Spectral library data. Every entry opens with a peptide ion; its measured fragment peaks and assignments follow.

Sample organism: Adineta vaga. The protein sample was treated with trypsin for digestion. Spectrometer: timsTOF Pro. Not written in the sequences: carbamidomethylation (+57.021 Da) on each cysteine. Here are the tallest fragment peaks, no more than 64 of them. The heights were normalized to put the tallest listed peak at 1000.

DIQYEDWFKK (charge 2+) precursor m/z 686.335
207.1519;63
246.1500;59
247.1120;56
292.1302;93 "int(QY)"
333.1980;63
357.1803;306 "b(3)+"
404.1467;116
408.1403;96 "int(YED)"
413.1463;89
422.2783;105 "y(3)+"
423.2791;108
449.1828;57 "int(DWF)"
450.1906;60
518.1923;77
519.1771;67
520.2429;102 "b(4)+"
536.2003;65 "int(QYED)"
540.3090;138
540.7751;59
540.8156;151
541.2715;83
563.2610;80
563.2766;403 "y(8)-H2O++"
563.7684;904 "y(8)-NH3++"
566.2291;57
567.2853;66
571.2568;73
572.2789;403 "y(8)++"
577.2447;55
584.2410;66
589.3043;130
594.2260;98
600.7373;55
608.3604;430 "y(4)+"
609.3311;82
628.8211;109 "y(9)++"
629.3232;126 "y(9)++ isotope"
631.3041;66
634.3087;141
638.3351;108
649.2900;54 "b(5)+"
665.2738;114
677.8162;83 "prec-NH3++"
677.8347;91
678.2839;61
678.8557;55
706.3221;83
706.3734;55
710.8682;56
723.2785;73
723.3812;339 "y(5)+"
723.4068;67
772.4136;65
785.3859;221
835.4117;57 "y(6)-NH3+"
852.4250;492 "y(6)+"
869.3875;59
883.4873;88
998.4946;185
1015.4883;1000 "y(7)+"
1126.5338;369 "y(8)-NH3+"
1127.5275;398 "y(8)-NH3+ isotope"
1128.5754;96
1143.5465;386 "y(8)+"
Reliability: 99%

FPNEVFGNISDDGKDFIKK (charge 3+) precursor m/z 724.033
211.1153;72
331.1791;65 "a(3)+"
343.1611;67 "int(NEV)"
359.1733;62 "b(3)+"
417.1821;71
440.2163;157 "int(PNEV)"
450.9081;84
476.2723;149
488.2139;350 "b(4)+"
529.2328;65
533.2839;169 "y(9)++"
535.3607;118 "y(4)+"
559.2946;66
576.8004;260 "y(10)++"
579.2650;76
587.2853;285 "b(5)+"
650.3906;73 "y(5)+"
652.3974;101
668.3487;65
674.9456;67
675.0117;651 "y(18)+++"
675.3419;1000 "y(18)+++ isotope"
675.4611;71
682.3458;73
703.3524;73
709.6967;69
712.3584;74
713.0236;100
714.7068;67
718.0322;179 "prec-H2O+++"
718.3625;444 "prec-NH3+++"
718.8753;134 "y(13)++"
725.6873;117
726.0657;363
734.3544;175 "b(6)+"
758.3483;116
765.3034;97
774.3832;76
783.8873;67 "y(14)-NH3++"
791.3780;109 "b(7)+"
792.4089;646 "y(14)++"
818.3754;99 "b(15)++"
828.3753;81
835.5087;209 "y(7)+"
841.9440;302 "y(15)++"
842.4440;400 "y(15)++ isotope"
857.0754;69
871.4233;63
878.3918;65
892.3987;118
898.4523;76
905.4114;297 "b(8)+"
906.4022;95
906.4305;132
948.9531;67
950.5322;208 "y(8)+"
954.9822;165 "y(17)-NH3++"
963.4861;537 "y(17)++"
969.4703;89
1012.0120;208 "y(18)++"
1065.5665;164 "y(9)+"
1066.5536;106
1152.5923;302 "y(10)+"
1162.5828;90
Reliability: 99%